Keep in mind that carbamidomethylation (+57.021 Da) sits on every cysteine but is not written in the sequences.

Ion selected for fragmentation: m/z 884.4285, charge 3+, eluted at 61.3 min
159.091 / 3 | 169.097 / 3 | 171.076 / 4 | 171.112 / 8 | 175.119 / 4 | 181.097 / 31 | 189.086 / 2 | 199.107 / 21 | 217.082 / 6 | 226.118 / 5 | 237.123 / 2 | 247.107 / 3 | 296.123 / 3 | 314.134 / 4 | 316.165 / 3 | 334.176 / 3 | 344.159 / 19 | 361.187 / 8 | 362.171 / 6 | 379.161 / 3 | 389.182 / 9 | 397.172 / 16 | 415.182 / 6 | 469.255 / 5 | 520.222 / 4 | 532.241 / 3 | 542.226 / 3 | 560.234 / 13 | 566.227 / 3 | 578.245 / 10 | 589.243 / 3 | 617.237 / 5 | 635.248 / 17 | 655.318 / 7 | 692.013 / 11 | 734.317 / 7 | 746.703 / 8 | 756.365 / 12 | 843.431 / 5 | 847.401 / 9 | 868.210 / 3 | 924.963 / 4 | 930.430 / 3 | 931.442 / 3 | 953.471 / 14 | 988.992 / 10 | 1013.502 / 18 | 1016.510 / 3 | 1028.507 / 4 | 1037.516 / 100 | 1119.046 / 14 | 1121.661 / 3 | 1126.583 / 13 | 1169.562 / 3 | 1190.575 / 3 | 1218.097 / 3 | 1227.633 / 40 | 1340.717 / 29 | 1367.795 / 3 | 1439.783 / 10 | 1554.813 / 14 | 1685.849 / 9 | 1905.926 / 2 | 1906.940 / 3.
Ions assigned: y18++ 1037.516 | y10 1227.633 | internal-PT-H2O 181.097 | y11 1340.717 | internal-PT 199.107 | internal-PTY-H2O 344.159 | y8 1013.502 | internal-PAGYMD 635.248 | b4-H2O 397.172 | y13 1554.813 | y19++ 1119.046 | y16++ 953.471 | b5-H2O 560.234 | y9 1126.583 | y6 756.365 | y17++ 988.992 | b5 578.245 | y12 1439.783 | y14 1685.849 | internal-YPAG 389.182 | internal-PT-CO 171.112 | y5 655.318 | internal-PTY 362.171 | b2 217.082 | b4 415.182 | y3 469.255 | internal-PAG 226.118 | y14++ 843.431 | y18-H2O++ 1028.507 | internal-PAGYM 520.222 | b3 314.134 | y15++ 924.963 | y1 175.119 | internal-PA 169.097 | b3-H2O 296.123 | y16 isotope 1906.940 | y20++ 1169.562 | y21++ 1218.097 | a2 189.086 | y16 1905.926
Sequence: TDPTYPAGYMDVITLEKTGEFFR
Confidence: 0.99
Formula: C121H179N27O38S
Calculated mass: 2650.2625 Da
Mass error: +0.4 ppm
Explained intensity: 84%
Bonds covered: 18 of 22
From protein: Small ribosomal subunit protein eS4 (RpS4, P41042)
Protein positions: 78-100
Residues the ladder does not order: T1-D2, E16-K17, G19-E20

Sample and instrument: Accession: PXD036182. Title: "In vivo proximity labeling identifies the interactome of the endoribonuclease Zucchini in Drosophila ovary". Material from Drosophila melanogaster was analysed. Experimental condition: material: ovary; extract: streptavidin-enriched biotinylated peptides. Proteins were digested with trypsin. Instrument: Orbitrap Eclipse; fragmentation: HCD.